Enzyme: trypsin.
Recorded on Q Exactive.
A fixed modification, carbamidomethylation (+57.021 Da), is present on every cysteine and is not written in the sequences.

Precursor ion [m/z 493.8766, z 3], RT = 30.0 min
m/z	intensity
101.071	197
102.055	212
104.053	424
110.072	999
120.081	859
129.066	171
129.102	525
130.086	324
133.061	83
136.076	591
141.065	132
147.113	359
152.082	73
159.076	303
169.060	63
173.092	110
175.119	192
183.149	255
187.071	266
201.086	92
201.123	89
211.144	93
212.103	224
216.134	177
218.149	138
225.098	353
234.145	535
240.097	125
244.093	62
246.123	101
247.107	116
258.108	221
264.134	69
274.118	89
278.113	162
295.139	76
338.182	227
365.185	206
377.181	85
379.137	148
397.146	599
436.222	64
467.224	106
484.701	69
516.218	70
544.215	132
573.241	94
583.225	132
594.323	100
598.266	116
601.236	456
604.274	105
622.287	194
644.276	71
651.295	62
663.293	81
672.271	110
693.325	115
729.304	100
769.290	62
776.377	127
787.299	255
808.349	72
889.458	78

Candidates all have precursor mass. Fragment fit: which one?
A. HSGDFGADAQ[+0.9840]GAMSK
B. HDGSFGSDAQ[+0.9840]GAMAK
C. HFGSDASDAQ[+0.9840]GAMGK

A, peptide HSGDFGADAQ[+0.9840]GAMSK. Looking at matched b and y ions, we get 13 for A, 5 for B and 2 for C.

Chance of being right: 0.98
Labelled peaks: 101.071 internal GA-CO, 104.053 imm M, 110.072 imm H, 120.081 imm F, 129.066 internal GA, 129.102 y(1)-H2O, 130.086 y(1)-NH3, 147.113 y(1), 159.076 internal AD-CO, 173.092 internal AQ[+0.9840]-CO, 187.071 internal AD, 201.086 internal AQ[+0.9840], 216.134 y(2)-H2O, 225.098 b(2), 234.145 y(2), 244.093 internal GAD, 258.108 internal ADA, 365.185 y(3), 379.137 b(4)-H2O, 397.146 b(4), 436.222 y(4), 516.218 a(5), 544.215 b(5), 573.241 a(6), 583.225 b(6)-H2O, 601.236 b(6), 604.274 y(6)-H2O, 622.287 y(6), 644.276 a(7), 672.271 b(7), 693.325 y(7), 769.290 b(8)-H2O, 787.299 b(8), 808.349 y(8)